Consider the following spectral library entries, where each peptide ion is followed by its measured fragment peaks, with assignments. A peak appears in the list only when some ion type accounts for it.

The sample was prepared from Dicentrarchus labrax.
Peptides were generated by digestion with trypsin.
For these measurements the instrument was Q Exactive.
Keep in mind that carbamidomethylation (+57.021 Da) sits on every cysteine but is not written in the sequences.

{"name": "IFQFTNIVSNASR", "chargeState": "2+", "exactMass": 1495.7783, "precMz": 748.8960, "mz": [120.081, 175.119, 233.165, 248.139, 261.159, 276.134, 389.217, 447.230, 534.262, 609.816, 633.330, 746.414, 860.456, 961.504, 1091.552, 1108.573, 1236.632], "intensity": [1000, 231, 591, 137, 431, 427, 311, 111, 542, 200, 947, 287, 688, 832, 113, 831, 238], "label": ["imm. F", "y1", "a2", "internal FQ-CO", "b2", "internal FQ", "b3", "y4", "y5", "y11-H2O^2", "y6", "y7", "y8", "y9", "y10-NH3", "y10", "y11"]}
Assignment confidence: 99%

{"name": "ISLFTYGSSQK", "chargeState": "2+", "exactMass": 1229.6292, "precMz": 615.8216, "mz": [86.097, 101.071, 120.081, 129.102, 130.086, 136.076, 147.113, 173.128, 183.113, 201.123, 296.197, 362.203, 506.257, 669.319, 770.367, 917.436, 1030.518], "intensity": [1000, 63, 391, 242, 73, 849, 146, 149, 54, 162, 99, 46, 117, 110, 147, 126, 48], "label": ["imm. L/I", "imm. Q", "imm. F", "y1-H2O", "y1-NH3", "imm. Y", "y1", "a2", "b2-H2O", "b2", "b3-H2O", "y3", "y5", "y6", "y7", "y8", "y9"]}
Assignment confidence: 99%